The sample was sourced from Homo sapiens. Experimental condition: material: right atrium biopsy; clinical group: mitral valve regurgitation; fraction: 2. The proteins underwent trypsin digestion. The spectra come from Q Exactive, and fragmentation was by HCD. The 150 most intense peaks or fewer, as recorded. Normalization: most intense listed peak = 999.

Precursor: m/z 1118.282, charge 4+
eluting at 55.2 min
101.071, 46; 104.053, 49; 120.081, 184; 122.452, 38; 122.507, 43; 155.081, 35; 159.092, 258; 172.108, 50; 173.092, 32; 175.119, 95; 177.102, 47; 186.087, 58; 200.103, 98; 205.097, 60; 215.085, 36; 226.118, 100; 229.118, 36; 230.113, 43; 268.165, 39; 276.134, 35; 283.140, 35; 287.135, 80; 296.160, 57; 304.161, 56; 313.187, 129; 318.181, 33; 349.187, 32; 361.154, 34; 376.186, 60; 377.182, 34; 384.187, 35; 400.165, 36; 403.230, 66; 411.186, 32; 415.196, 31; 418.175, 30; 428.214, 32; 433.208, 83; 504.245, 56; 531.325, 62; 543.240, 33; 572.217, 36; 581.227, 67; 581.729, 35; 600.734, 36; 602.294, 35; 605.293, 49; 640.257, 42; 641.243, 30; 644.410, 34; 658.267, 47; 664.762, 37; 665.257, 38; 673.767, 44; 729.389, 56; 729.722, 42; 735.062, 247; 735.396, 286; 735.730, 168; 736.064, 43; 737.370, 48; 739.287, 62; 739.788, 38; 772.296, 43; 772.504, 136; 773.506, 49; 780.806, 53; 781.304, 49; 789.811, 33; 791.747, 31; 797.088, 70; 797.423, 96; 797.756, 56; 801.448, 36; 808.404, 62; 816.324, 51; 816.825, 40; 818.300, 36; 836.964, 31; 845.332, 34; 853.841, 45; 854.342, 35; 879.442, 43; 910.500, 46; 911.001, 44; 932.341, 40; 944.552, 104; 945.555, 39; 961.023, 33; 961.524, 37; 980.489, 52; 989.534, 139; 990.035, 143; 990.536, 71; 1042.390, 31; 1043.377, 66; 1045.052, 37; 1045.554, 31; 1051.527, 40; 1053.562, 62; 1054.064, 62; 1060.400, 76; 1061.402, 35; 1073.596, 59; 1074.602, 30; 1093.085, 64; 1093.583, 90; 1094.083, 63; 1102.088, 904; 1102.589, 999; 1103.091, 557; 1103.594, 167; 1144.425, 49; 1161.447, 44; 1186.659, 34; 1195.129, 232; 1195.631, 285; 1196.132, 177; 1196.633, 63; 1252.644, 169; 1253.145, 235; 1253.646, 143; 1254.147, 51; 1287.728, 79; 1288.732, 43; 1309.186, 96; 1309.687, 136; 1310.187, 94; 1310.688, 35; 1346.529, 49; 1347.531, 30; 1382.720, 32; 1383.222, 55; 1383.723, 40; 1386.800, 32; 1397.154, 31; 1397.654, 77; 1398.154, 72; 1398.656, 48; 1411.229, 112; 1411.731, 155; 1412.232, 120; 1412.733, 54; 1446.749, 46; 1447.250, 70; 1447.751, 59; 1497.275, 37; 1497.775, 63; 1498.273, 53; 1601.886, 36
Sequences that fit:
1. QAIDDDC(cam)NQTGQMTAGFLDWPQGTFASQVTLEGDKLKVER [0.99]
Species: Homo sapiens
Precursor neutral mass: 4469.099 Da
Order taken from the database: Q1-A2, G11-Q12, S27-Q28, T30-L31, G33-D34
Matched peaks: 101.071 [a(1)] | 104.053 [imm M] | 120.081 [imm F] | 155.081 [internal TA-H2O] | 159.092 [imm W] | 172.108 [a(2)] | 173.092 [internal TA] | 175.119 [y(1)] | 177.102 [internal GF-CO] | 186.087 [internal GQ] | 200.103 [b(2)] | 205.097 [internal GF] | 226.118 [internal PQ] | 229.118 [internal ID] | 230.113 [internal QT] | 276.134 [internal AGF] | 283.140 [internal PQG] | 287.135 [y(2)-NH3] | 296.160 [b(3)-NH3] | 304.161 [y(2)] | 313.187 [b(3)] | 318.181 [internal GFL] | 361.154 [internal QMT] | 376.186 [internal FLD] | 377.182 [internal TAGF] | 384.187 [internal PQGT] | 403.230 [y(3)] | 411.186 [b(4)-NH3] | 415.196 [internal LDW] | 418.175 [internal TGQM] | 428.214 [b(4)] | 433.208 [internal GFLD] | 531.325 [y(4)] | 543.240 [b(5)] | 602.294 [internal PQGTFA] | 640.257 [b(6)-H2O] | 641.243 [b(6)-NH3] | 644.410 [y(5)] | 658.267 [b(6)] | 735.062 [y(20)^3] | 735.396 [y(20)^3+i] | 735.730 [y(20)^3+2i] | 736.064 [y(20)^3+3i] | 772.504 [y(6)] | 773.506 [y(6)+i] | 797.088 [y(21)^3] | 797.423 [y(21)^3+i] | 797.756 [y(21)^3+2i] | 801.448 [y(14)^2] | 818.300 [b(7)] | 836.964 [y(15)^2] | 910.500 [y(16)^2] | 911.001 [y(16)^2+i] | 932.341 [b(8)] | 944.552 [y(8)] | 945.555 [y(8)+i] | 961.023 [y(17)^2] | 961.524 [y(17)^2+i] | 989.534 [y(18)^2] | 990.035 [y(18)^2+i] | 990.536 [y(18)^2+2i] | 1042.390 [b(9)-H2O] | 1043.377 [b(9)-NH3] | 1045.052 [y(19)-NH3^2] | 1045.554 [y(19)-NH3^2+i] | 1053.562 [y(19)^2] | 1054.064 [y(19)^2+i] | 1060.400 [b(9)] | 1061.402 [b(9)+i] | 1073.596 [y(9)] | 1074.602 [y(9)+i] | 1093.085 [y(20)-H2O^2] | 1093.583 [y(20)-H2O^2+i] | 1094.083 [y(20)-H2O^2+2i] | 1102.088 [y(20)^2] | 1102.589 [y(20)^2+i] | 1103.091 [y(20)^2+2i] | 1103.594 [y(20)^2+3i] | 1144.425 [b(10)-NH3] | 1161.447 [b(10)] | 1195.129 [y(21)^2] | 1195.631 [y(21)^2+i] | 1196.132 [y(21)^2+2i] | 1196.633 [y(21)^2+3i] | 1252.644 [y(22)^2] | 1253.145 [y(22)^2+i] | 1253.646 [y(22)^2+2i] | 1254.147 [y(22)^2+3i] | 1287.728 [y(11)] | 1288.732 [y(11)+i] | 1309.186 [y(23)^2] | 1309.687 [y(23)^2+i] | 1310.187 [y(23)^2+2i] | 1310.688 [y(23)^2+3i] | 1346.529 [b(12)] | 1347.531 [b(12)+i] | 1382.720 [y(24)^2] | 1383.222 [y(24)^2+i] | 1383.723 [y(24)^2+2i] | 1386.800 [y(12)] | 1411.229 [y(25)^2] | 1411.731 [y(25)^2+i] | 1412.232 [y(25)^2+2i] | 1412.733 [y(25)^2+3i] | 1446.749 [y(26)^2] | 1447.250 [y(26)^2+i] | 1447.751 [y(26)^2+2i] | 1497.275 [y(27)^2] | 1497.775 [y(27)^2+i] | 1498.273 [y(27)^2+2i] | 1601.886 [y(14)]